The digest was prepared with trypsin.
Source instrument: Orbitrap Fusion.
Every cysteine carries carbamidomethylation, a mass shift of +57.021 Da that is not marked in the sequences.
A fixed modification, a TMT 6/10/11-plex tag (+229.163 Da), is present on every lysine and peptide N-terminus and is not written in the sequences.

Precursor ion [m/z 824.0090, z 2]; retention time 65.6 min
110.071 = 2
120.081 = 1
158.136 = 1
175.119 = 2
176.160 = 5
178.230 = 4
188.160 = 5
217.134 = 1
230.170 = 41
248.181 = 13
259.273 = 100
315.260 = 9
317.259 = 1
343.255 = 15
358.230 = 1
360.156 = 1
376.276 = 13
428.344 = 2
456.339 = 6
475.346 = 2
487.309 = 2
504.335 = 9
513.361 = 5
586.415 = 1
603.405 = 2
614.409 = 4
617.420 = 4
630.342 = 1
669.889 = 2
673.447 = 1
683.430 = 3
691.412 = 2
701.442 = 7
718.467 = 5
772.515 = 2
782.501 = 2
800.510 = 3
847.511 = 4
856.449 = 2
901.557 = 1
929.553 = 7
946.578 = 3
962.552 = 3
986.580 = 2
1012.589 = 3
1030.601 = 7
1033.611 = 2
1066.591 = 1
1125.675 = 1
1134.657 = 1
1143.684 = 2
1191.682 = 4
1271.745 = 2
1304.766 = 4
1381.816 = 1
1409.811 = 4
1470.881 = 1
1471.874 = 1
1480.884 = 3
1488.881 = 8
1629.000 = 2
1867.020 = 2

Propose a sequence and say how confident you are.
1) LLGTSVETIQK: 99%

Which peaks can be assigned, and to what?
376.276 [y1] | 504.335 [y2] | 617.420 [y3] | 718.467 [y4] | 847.511 [y5] | 946.578 [y6] | 1033.611 [y7] | 1134.657 [y8] | 1191.682 [y9] | 1304.766 [y10] | 343.255 [b1] | 456.339 [b2] | 513.361 [b3] | 614.409 [b4] | 701.442 [b5] | 800.510 [b6] | 929.553 [b7] | 1030.601 [b8] | 1143.684 [b9] | 1271.745 [b10] | 487.309 [y2-NH3] | 683.430 [b5-H2O] | 782.501 [b6-H2O] | 1012.589 [b8-H2O] | 1125.675 [b9-H2O] | 315.260 [a1] | 428.344 [a2] | 586.415 [a4] | 673.447 [a5] | 772.515 [a6] | 901.557 [a7] | 230.170 [cleaved tag]

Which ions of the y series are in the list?
y1, y2, y3, y4, y5, y6, y7, y8, y9 and y10.

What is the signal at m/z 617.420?
m/z 617.420 = y3; the last 3 residues (IQK), charge 1+.

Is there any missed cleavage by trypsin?
Zero.